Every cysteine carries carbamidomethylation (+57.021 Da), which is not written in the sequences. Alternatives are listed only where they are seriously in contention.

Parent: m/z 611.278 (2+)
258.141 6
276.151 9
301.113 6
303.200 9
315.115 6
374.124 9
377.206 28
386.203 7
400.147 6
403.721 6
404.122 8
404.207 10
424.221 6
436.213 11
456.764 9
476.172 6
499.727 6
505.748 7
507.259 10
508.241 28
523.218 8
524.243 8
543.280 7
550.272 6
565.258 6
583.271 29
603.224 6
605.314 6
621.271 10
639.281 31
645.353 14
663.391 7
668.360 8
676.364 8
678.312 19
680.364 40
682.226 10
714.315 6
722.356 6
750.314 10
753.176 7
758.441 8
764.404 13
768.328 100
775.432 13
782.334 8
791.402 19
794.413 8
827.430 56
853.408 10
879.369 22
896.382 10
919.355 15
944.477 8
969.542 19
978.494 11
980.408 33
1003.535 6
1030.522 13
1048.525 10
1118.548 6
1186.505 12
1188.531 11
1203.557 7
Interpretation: (pyro)-QLTQEMMTEK (prob. 99%)
PTMs: cyclisation to pyroglutamate on the N-terminus | Chemical formula: C50H84N12O19S2 | Monoisotopic mass: 1220.5417 Da | Backbone bonds with an ion: 6 of 9 | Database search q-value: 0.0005 | Organism: Homo sapiens | Measured neutral mass: 1220.541 Da
Annotated peaks: 768.33 = y6, 980.41 = y8-NH3, 639.28 = y5, 583.27 = b5, 508.24 = y4, 377.21 = y3, 879.37 = y7-NH3, 436.21 = b4-H2O, 750.31 = y6-H2O, 896.38 = y7, 621.27 = y5-H2O, 276.15 = y2, 258.14 = y2-H2O, 714.32 = b6, 565.26 = b5-H2O

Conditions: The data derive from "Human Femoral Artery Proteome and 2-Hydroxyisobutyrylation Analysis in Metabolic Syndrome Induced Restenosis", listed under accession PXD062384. The sample derives from Homo sapiens. The enzyme used for digestion was trypsin. For these measurements the instrument was timsTOF Pro. Where isotope peaks gave a fragment's charge, it was converted to its singly charged m/z.